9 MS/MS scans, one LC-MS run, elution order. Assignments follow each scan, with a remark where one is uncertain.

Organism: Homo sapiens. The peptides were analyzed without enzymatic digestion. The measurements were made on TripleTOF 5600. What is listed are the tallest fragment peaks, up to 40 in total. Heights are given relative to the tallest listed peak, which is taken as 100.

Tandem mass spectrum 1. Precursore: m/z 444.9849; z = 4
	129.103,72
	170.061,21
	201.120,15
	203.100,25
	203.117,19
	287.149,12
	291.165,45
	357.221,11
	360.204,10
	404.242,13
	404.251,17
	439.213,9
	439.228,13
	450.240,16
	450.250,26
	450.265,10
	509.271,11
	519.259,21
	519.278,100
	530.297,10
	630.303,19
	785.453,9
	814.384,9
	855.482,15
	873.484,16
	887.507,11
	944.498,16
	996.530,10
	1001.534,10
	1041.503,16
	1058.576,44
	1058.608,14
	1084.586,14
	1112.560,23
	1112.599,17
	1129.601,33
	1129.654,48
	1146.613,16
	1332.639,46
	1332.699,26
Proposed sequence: FREKLQAANAEDIKSG
Estimated probability: 90%
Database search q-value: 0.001 | Residues whose order the peaks leave open: F1-A7, K14-G16
Peak labels:
	129.103,72 (?)
	170.061,21 (?)
	201.120,15 (?)
	203.100,25 (?)
	203.117,19 (?)
	287.149,12 (b2-NH3)
	291.165,45 (y3)
	357.221,11 (?)
	360.204,10 (?)
	404.242,13 (?)
	404.251,17 (y4)
	439.213,9 (?)
	439.228,13 (?)
	450.240,16 (?)
	450.250,26 (?)
	450.265,10 (?)
	509.271,11 (?)
	519.259,21 (?)
	519.278,100 (y5)
	530.297,10 (?)
	630.303,19 (y6-H2O)
	785.453,9 (b6-NH3)
	814.384,9 (?)
	855.482,15 (b7-H2O)
	873.484,16 (b7)
	887.507,11 (?)
	944.498,16 (b8)
	996.530,10 (?)
	1001.534,10 (?)
	1041.503,16 (?)
	1058.576,44 (b9)
	1058.608,14 (?)
	1084.586,14 (?)
	1112.560,23 (?)
	1112.599,17 (b10-NH3)
	1129.601,33 (b10)
	1129.654,48 (?)
	1146.613,16 (?)
	1332.639,46 (?)
	1332.699,26 (?)

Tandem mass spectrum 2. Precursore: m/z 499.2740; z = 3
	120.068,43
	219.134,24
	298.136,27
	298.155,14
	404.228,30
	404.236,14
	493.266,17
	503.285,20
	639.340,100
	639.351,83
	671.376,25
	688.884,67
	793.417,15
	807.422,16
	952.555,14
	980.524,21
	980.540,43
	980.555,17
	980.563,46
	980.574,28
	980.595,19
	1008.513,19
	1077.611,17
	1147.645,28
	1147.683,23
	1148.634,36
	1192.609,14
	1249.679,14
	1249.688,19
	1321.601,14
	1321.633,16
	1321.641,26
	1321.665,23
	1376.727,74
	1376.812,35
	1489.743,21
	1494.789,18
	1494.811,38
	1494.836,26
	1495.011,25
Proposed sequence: LKREPAVGEPAEVT
Estimated probability: 90%
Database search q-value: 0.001 | Residues whose order the peaks leave open: L1-E9
Peak labels:
	120.068,43 (y1)
	219.134,24 (y2)
	298.136,27 (internal-EPA)
	298.155,14 (?)
	404.228,30 (?)
	404.236,14 (?)
	493.266,17 (prec-H2O^3)
	503.285,20 (?)
	639.340,100 (?)
	639.351,83 (b12^2)
	671.376,25 (?)
	688.884,67 (b13^2)
	793.417,15 (?)
	807.422,16 (?)
	952.555,14 (a9)
	980.524,21 (?)
	980.540,43 (?)
	980.555,17 (b9)
	980.563,46 (?)
	980.574,28 (?)
	980.595,19 (?)
	1008.513,19 (?)
	1077.611,17 (b10)
	1147.645,28 (?)
	1147.683,23 (?)
	1148.634,36 (b11)
	1192.609,14 (?)
	1249.679,14 (?)
	1249.688,19 (?)
	1321.601,14 (?)
	1321.633,16 (?)
	1321.641,26 (?)
	1321.665,23 (?)
	1376.727,74 (b13)
	1376.812,35 (?)
	1489.743,21 (?)
	1494.789,18 (?)
	1494.811,38 (?)
	1494.836,26 (?)
	1495.011,25 (?)

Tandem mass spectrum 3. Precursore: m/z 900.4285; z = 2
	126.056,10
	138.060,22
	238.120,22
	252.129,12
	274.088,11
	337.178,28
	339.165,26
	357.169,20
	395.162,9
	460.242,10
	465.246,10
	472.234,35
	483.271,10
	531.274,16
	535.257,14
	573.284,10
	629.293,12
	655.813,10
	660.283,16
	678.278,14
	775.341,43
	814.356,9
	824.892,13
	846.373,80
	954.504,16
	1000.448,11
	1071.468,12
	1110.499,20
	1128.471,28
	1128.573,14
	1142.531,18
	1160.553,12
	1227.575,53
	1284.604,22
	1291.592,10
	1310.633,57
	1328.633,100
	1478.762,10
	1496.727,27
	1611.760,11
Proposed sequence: APPHQEGEPGAGVTPASTP
Estimated probability: 90%
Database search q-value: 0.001 | Residues whose order the peaks leave open: A1-Q5, E6-E8, P9-G10, P15-A16, S17-P19
Peak labels:
	126.056,10 (?)
	138.060,22 (?)
	238.120,22 (?)
	252.129,12 (?)
	274.088,11 (?)
	337.178,28 (?)
	339.165,26 (?)
	357.169,20 (y4-H2O)
	395.162,9 (internal-HQE)
	460.242,10 (?)
	465.246,10 (?)
	472.234,35 (y5)
	483.271,10 (?)
	531.274,16 (b5)
	535.257,14 (?)
	573.284,10 (y6)
	629.293,12 (?)
	655.813,10 (b14-H2O^2)
	660.283,16 (?)
	678.278,14 (internal-PHQEGE)
	775.341,43 (?)
	814.356,9 (?)
	824.892,13 (?)
	846.373,80 (b8)
	954.504,16 (y11)
	1000.448,11 (b10)
	1071.468,12 (b11)
	1110.499,20 (b12-H2O)
	1128.471,28 (b12)
	1128.573,14 (?)
	1142.531,18 (?)
	1160.553,12 (?)
	1227.575,53 (b13)
	1284.604,22 (?)
	1291.592,10 (?)
	1310.633,57 (b14-H2O)
	1328.633,100 (b14)
	1478.762,10 (?)
	1496.727,27 (b16)
	1611.760,11 (?)

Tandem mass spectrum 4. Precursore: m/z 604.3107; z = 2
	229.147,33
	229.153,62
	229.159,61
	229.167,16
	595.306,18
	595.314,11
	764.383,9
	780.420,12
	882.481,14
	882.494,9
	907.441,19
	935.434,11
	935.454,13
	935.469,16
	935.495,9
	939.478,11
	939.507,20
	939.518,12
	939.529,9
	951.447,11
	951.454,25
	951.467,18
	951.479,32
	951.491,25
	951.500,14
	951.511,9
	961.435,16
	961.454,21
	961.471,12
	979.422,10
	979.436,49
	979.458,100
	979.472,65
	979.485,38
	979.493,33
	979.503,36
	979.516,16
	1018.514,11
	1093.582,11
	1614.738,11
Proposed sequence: GGGPGGGRPGAGTPL
Estimated probability: 90%
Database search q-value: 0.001 | Residues whose order the peaks leave open: G3-P4, G6-T13, P14-L15
Peak labels:
	229.147,33 (?)
	229.153,62 (y2)
	229.159,61 (?)
	229.167,16 (?)
	595.306,18 (prec-H2O^2)
	595.314,11 (?)
	764.383,9 (?)
	780.420,12 (?)
	882.481,14 (y10)
	882.494,9 (?)
	907.441,19 (?)
	935.434,11 (?)
	935.454,13 (?)
	935.469,16 (?)
	935.495,9 (?)
	939.478,11 (?)
	939.507,20 (y11)
	939.518,12 (?)
	939.529,9 (?)
	951.447,11 (?)
	951.454,25 (?)
	951.467,18 (?)
	951.479,32 (a13)
	951.491,25 (?)
	951.500,14 (?)
	951.511,9 (?)
	961.435,16 (?)
	961.454,21 (b13-H2O)
	961.471,12 (?)
	979.422,10 (?)
	979.436,49 (?)
	979.458,100 (?)
	979.472,65 (b13)
	979.485,38 (?)
	979.493,33 (?)
	979.503,36 (?)
	979.516,16 (?)
	1018.514,11 (?)
	1093.582,11 (y13)
	1614.738,11 (?)

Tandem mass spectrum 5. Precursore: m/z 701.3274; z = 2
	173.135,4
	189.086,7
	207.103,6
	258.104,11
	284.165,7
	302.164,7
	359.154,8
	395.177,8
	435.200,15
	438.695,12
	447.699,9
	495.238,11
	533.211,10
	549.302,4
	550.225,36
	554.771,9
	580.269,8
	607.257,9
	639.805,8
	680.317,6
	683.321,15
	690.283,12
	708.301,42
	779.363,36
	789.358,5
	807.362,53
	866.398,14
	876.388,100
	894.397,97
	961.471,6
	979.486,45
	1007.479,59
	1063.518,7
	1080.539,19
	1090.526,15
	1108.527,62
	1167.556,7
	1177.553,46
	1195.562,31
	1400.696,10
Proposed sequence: HPTAEASAETLSST
Estimated probability: 80%
Also possible: HPTAEASAELTSST, probability 10%
Peak labels (best match):
	173.135,4 (?)
	189.086,7 (y2-H2O)
	207.103,6 (y2)
	258.104,11 (?)
	284.165,7 (?)
	302.164,7 (?)
	359.154,8 (internal-AEAS)
	395.177,8 (?)
	435.200,15 (?)
	438.695,12 (b9-H2O^2)
	447.699,9 (b9^2)
	495.238,11 (?)
	533.211,10 (?)
	549.302,4 (?)
	550.225,36 (?)
	554.771,9 (b11^2)
	580.269,8 (?)
	607.257,9 (?)
	639.805,8 (?)
	680.317,6 (?)
	683.321,15 (?)
	690.283,12 (?)
	708.301,42 (?)
	779.363,36 (?)
	789.358,5 (?)
	807.362,53 (?)
	866.398,14 (y9)
	876.388,100 (b9-H2O)
	894.397,97 (b9)
	961.471,6 (?)
	979.486,45 (?)
	1007.479,59 (?)
	1063.518,7 (?)
	1080.539,19 (a11)
	1090.526,15 (b11-H2O)
	1108.527,62 (b11)
	1167.556,7 (y12)
	1177.553,46 (b12-H2O)
	1195.562,31 (b12)
	1400.696,10 (?)

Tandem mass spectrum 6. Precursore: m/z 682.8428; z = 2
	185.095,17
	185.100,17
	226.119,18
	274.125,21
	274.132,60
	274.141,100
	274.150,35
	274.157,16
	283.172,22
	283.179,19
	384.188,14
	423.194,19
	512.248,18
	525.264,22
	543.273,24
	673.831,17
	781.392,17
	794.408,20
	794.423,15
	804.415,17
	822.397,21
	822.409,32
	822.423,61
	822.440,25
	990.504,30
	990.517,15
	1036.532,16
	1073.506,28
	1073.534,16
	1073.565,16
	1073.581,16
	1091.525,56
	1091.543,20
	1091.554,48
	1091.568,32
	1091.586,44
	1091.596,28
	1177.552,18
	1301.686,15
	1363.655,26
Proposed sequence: GPGVPQASGAPATPSA
Estimated probability: 60%
Peak labels:
	185.095,17 (?)
	185.100,17 (?)
	226.119,18 (internal-GAP)
	274.125,21 (?)
	274.132,60 (?)
	274.141,100 (y3)
	274.150,35 (?)
	274.157,16 (?)
	283.172,22 (?)
	283.179,19 (?)
	384.188,14 (internal-PQAS)
	423.194,19 (?)
	512.248,18 (internal-PQASGA)
	525.264,22 (y6-H2O)
	543.273,24 (y6)
	673.831,17 (prec-H2O^2)
	781.392,17 (?)
	794.408,20 (a10)
	794.423,15 (?)
	804.415,17 (b10-H2O)
	822.397,21 (?)
	822.409,32 (b10)
	822.423,61 (?)
	822.440,25 (?)
	990.504,30 (b12)
	990.517,15 (?)
	1036.532,16 (y12-H2O)
	1073.506,28 (?)
	1073.534,16 (b13-H2O)
	1073.565,16 (?)
	1073.581,16 (?)
	1091.525,56 (?)
	1091.543,20 (b13)
	1091.554,48 (?)
	1091.568,32 (?)
	1091.586,44 (?)
	1091.596,28 (?)
	1177.552,18 (?)
	1301.686,15 (?)
	1363.655,26 (?)

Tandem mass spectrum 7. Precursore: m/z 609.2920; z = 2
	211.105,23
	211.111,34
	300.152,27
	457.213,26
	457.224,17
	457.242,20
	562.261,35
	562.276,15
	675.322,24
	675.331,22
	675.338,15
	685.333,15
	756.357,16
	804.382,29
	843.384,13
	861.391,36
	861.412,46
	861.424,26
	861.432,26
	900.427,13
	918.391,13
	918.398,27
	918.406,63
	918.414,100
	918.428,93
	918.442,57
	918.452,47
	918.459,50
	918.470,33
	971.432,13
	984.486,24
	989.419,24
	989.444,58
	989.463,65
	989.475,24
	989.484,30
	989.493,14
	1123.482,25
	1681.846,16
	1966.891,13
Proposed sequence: [+42.0106]-SVAGGEIRGDTGG
Estimated probability: 99%
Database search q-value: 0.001 | Residues whose order the peaks leave open: S1-V2, R8-D10, T11-G13
Peak labels:
	211.105,23 (b2-H2O)
	211.111,34 (?)
	300.152,27 (b3)
	457.213,26 (?)
	457.224,17 (?)
	457.242,20 (?)
	562.261,35 (y6)
	562.276,15 (?)
	675.322,24 (?)
	675.331,22 (?)
	675.338,15 (y7)
	685.333,15 (?)
	756.357,16 (?)
	804.382,29 (y8)
	843.384,13 (y9-H2O)
	861.391,36 (?)
	861.412,46 (y9)
	861.424,26 (?)
	861.432,26 (?)
	900.427,13 (y10-H2O)
	918.391,13 (?)
	918.398,27 (?)
	918.406,63 (?)
	918.414,100 (?)
	918.428,93 (y10)
	918.442,57 (?)
	918.452,47 (?)
	918.459,50 (?)
	918.470,33 (?)
	971.432,13 (y11-H2O)
	984.486,24 (b10)
	989.419,24 (?)
	989.444,58 (?)
	989.463,65 (y11)
	989.475,24 (?)
	989.484,30 (?)
	989.493,14 (?)
	1123.482,25 (?)
	1681.846,16 (?)
	1966.891,13 (?)

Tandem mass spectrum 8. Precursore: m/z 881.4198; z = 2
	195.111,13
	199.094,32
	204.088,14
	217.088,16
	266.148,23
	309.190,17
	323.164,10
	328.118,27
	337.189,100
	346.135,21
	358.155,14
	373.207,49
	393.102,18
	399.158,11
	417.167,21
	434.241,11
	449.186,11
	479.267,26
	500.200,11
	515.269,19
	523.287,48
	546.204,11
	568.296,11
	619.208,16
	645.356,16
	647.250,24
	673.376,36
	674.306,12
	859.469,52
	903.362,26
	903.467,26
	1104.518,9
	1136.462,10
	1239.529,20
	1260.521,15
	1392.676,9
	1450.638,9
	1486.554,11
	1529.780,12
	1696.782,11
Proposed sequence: [+42.0106]-SSEAETQQPPAAPPAAPA
Estimated probability: 90%
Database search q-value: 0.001 | Residues whose order the peaks leave open: S1-S2, P9-A12, P13-A18
Peak labels:
	195.111,13 (?)
	199.094,32 (?)
	204.088,14 (?)
	217.088,16 (b2)
	266.148,23 (internal-PPA)
	309.190,17 (?)
	323.164,10 (?)
	328.118,27 (b3-H2O)
	337.189,100 (internal-PPAA)
	346.135,21 (b3)
	358.155,14 (?)
	373.207,49 (?)
	393.102,18 (?)
	399.158,11 (b4-H2O)
	417.167,21 (b4)
	434.241,11 (internal-PPAAP)
	449.186,11 (?)
	479.267,26 (?)
	500.200,11 (?)
	515.269,19 (?)
	523.287,48 (y6)
	546.204,11 (b5)
	568.296,11 (?)
	619.208,16 (?)
	645.356,16 (?)
	647.250,24 (b6)
	673.376,36 (?)
	674.306,12 (?)
	859.469,52 (y10)
	903.362,26 (b8)
	903.467,26 (?)
	1104.518,9 (?)
	1136.462,10 (?)
	1239.529,20 (b12)
	1260.521,15 (?)
	1392.676,9 (?)
	1450.638,9 (?)
	1486.554,11 (?)
	1529.780,12 (?)
	1696.782,11 (?)

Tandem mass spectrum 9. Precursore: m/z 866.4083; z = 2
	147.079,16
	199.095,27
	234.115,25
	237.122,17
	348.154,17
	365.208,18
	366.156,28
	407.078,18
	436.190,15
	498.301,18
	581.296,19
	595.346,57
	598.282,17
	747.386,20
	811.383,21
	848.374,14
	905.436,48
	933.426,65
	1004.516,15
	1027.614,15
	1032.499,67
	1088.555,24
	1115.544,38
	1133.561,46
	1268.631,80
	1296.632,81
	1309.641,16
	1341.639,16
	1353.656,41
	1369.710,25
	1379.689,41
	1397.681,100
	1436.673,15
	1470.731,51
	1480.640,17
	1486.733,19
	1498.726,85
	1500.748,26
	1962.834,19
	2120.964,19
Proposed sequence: [-17.0265]-QPVGPERGEVTYTTSQ
Estimated probability: 99%
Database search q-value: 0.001 | Residues whose order the peaks leave open: Q1-R7, G8-E9
Peak labels:
	147.079,16 (y1)
	199.095,27 (?)
	234.115,25 (y2)
	237.122,17 (?)
	348.154,17 (b4-NH3)
	365.208,18 (?)
	366.156,28 (?)
	407.078,18 (?)
	436.190,15 (y4)
	498.301,18 (?)
	581.296,19 (?)
	595.346,57 (?)
	598.282,17 (?)
	747.386,20 (b7)
	811.383,21 (?)
	848.374,14 (?)
	905.436,48 (?)
	933.426,65 (b9)
	1004.516,15 (a10)
	1027.614,15 (?)
	1032.499,67 (b10)
	1088.555,24 (?)
	1115.544,38 (b11-H2O)
	1133.561,46 (b11)
	1268.631,80 (a12)
	1296.632,81 (b12)
	1309.641,16 (?)
	1341.639,16 (?)
	1353.656,41 (?)
	1369.710,25 (?)
	1379.689,41 (b13-H2O)
	1397.681,100 (b13)
	1436.673,15 (?)
	1470.731,51 (a14)
	1480.640,17 (?)
	1486.733,19 (?)
	1498.726,85 (b14)
	1500.748,26 (?)
	1962.834,19 (?)
	2120.964,19 (?)